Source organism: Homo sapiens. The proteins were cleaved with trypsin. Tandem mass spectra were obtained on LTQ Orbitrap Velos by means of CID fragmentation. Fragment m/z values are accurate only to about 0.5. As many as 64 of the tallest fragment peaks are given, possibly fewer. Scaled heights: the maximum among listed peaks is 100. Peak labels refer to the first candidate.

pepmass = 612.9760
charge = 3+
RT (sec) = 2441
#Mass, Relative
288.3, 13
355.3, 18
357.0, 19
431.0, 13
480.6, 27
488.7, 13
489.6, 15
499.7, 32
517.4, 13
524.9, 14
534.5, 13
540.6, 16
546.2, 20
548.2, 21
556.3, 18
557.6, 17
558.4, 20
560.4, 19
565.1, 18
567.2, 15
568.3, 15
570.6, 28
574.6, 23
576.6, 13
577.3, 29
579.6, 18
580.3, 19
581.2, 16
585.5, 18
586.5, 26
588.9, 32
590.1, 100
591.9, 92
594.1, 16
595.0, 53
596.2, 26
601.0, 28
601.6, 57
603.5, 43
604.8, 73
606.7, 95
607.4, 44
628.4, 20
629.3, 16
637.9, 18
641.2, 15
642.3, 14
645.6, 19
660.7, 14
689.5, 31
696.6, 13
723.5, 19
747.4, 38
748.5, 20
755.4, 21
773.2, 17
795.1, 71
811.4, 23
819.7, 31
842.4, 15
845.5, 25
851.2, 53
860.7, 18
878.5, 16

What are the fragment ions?
y4	517.4
y6	747.4
y7	860.7
y14++	795.1
y15++	845.5
b12++	660.7
b5-H2O or b10++	546.2
y5-H2O or y11-H2O++	628.4
y6 isotope	748.5

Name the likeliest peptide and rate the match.
M[Oxidation]TGEEGKEVITEIEKK 99%

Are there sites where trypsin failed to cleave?
Yes: after K7 and K15 (2 in all).

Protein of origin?
Telomere-associated protein RIF1 (RIF1, Q5UIP0), residues 37 to 52.

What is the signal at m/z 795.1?
At m/z 795.1 the ion is y14++, which denotes the last 14 residues (GEEGKEVITEIEKK), charge 2+.